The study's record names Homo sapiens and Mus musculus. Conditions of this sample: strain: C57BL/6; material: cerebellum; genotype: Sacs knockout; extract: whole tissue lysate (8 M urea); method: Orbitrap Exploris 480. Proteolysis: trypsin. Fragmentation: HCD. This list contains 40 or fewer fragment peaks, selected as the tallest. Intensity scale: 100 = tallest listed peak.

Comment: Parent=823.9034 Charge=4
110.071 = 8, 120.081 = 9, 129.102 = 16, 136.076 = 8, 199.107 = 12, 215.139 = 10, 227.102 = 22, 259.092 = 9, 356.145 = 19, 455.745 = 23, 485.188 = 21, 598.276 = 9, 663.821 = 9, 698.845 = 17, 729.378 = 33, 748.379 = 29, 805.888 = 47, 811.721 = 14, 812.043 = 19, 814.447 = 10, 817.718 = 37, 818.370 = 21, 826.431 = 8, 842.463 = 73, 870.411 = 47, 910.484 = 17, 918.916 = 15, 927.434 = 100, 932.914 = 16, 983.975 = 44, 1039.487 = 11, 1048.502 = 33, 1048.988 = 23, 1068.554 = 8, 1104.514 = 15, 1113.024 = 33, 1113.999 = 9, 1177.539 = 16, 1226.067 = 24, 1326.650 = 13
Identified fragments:
y7	910.484
y7²⁺	455.745
y11²⁺	698.845
y12²⁺	748.379
y13²⁺	805.888
y14²⁺	870.411
y15²⁺	927.434
y16²⁺	983.975
y17²⁺	1048.502
y18²⁺	1113.024
y19²⁺	1177.539
y20²⁺	1226.067
y20³⁺	817.718
b2	215.139
b6	729.378
b7	842.463
b9	1068.554
b11	1326.650
b11²⁺	663.821
y15-NH3²⁺	918.916
y17-H2O²⁺	1039.487
y18-NH3²⁺	1104.514
int PE-CO	199.107
int PE	227.102
int EE	259.092
int PEE	356.145
int PEEE	485.188
int PEEEL	598.276
imm H	110.071
Shortlist:
  LTQKEEIPEEELNEDVEEIDHAERELR (confident)
Formula: C138H222N38O55; Calculated mass: 3291.5743 Da; Explained intensity: 83%; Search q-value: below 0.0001; Observed mass: 3291.584 Da